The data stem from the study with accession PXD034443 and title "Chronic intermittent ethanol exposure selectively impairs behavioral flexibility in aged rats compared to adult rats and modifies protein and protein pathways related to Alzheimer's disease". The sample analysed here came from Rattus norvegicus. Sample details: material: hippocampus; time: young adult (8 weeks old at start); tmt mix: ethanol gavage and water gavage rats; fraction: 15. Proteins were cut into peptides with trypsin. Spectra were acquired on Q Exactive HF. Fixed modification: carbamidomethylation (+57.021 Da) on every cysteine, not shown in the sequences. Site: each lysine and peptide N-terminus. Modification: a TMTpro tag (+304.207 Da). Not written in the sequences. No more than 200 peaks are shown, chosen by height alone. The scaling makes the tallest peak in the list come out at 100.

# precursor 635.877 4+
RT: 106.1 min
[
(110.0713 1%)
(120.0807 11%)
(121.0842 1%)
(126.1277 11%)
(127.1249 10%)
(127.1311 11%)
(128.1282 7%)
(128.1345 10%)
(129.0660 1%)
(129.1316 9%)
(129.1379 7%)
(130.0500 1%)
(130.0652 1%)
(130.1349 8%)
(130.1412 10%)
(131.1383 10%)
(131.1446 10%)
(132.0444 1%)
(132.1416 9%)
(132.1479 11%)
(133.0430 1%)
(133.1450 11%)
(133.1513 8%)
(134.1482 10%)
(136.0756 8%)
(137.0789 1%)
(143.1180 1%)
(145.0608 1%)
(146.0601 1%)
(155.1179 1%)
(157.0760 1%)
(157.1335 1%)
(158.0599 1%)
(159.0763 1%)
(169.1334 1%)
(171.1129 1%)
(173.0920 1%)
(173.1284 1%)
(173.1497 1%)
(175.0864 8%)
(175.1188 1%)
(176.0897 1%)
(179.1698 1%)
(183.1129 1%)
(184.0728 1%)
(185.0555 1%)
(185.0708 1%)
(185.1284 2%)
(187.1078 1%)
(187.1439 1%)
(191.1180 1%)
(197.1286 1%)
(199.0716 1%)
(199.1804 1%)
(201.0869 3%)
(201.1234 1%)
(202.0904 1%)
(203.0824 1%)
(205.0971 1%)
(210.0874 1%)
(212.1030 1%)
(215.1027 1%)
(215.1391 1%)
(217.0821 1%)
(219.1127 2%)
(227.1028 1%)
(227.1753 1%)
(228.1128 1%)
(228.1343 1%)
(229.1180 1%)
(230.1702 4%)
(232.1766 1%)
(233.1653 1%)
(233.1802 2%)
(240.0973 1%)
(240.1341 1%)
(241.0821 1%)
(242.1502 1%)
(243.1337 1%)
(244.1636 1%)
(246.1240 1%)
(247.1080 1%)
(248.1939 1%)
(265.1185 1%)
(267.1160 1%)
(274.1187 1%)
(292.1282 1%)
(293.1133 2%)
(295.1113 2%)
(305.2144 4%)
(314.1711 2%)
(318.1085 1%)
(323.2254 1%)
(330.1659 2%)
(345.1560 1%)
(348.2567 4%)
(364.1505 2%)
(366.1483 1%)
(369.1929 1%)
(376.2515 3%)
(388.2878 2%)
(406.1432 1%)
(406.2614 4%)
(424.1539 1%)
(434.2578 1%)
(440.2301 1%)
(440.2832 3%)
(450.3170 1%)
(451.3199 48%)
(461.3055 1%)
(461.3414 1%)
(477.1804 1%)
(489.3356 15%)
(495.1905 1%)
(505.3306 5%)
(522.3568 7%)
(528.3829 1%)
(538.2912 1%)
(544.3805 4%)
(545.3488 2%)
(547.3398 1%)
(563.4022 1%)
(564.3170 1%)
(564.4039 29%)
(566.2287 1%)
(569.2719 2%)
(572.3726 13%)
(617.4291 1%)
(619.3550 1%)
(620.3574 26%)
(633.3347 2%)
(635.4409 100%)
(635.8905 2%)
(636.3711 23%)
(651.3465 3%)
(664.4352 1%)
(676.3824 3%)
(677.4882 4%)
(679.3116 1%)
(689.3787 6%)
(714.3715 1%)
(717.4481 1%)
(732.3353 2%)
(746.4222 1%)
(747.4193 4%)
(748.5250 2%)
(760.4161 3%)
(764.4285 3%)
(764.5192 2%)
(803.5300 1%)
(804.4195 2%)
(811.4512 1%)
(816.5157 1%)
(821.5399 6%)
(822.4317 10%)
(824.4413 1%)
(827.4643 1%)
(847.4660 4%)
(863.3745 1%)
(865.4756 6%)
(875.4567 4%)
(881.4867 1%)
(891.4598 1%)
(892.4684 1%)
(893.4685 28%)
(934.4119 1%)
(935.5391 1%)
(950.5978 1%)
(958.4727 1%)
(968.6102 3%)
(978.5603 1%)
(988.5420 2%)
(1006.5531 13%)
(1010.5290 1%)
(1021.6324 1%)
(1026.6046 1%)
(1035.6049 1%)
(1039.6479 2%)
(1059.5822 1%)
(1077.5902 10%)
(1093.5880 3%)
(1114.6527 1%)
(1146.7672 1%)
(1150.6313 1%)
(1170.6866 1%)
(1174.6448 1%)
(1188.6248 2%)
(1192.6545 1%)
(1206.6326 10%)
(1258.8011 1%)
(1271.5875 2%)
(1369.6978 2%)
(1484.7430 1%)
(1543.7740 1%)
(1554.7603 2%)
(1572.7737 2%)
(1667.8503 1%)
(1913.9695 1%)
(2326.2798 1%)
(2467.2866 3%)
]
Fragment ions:
451.3199	y1 +K
522.3568	y2 +A
748.5250	y4 +LL
564.3170	b2 +MQ
651.3465	b3 +S
764.4285	b4 +L
865.4756	b5 +T
978.5603	b6 +L
1093.5880	b7 +D
1192.6545	b8 +V
505.3306	y2-NH3
617.4291	y3-H2O
633.3347	b3-H2O
746.4222	b4-H2O
847.4660	b5-H2O
1174.6448	b8-H2O
330.1659	int TLD
305.2144	intact tag
126.1277	reporter ion
127.1249	reporter ion
127.1311	reporter ion
128.1282	reporter ion
128.1345	reporter ion
129.1316	reporter ion
129.1379	reporter ion
130.1349	reporter ion
130.1412	reporter ion
131.1383	reporter ion
131.1446	reporter ion
132.1416	reporter ion
132.1479	reporter ion
133.1450	reporter ion
133.1513	reporter ion
134.1482	reporter ion
Top candidate: MQSLTLDVLGTSELLLAK
How sure: confident, 99%
Mods: only the fixed ones | Molecular formula: C101[13C]14H200N22[15N]4O34S | Cleavages seen: 10 of 17 | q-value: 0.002 | Species: Rattus norvegicus | Precursor neutral mass: 2539.479 Da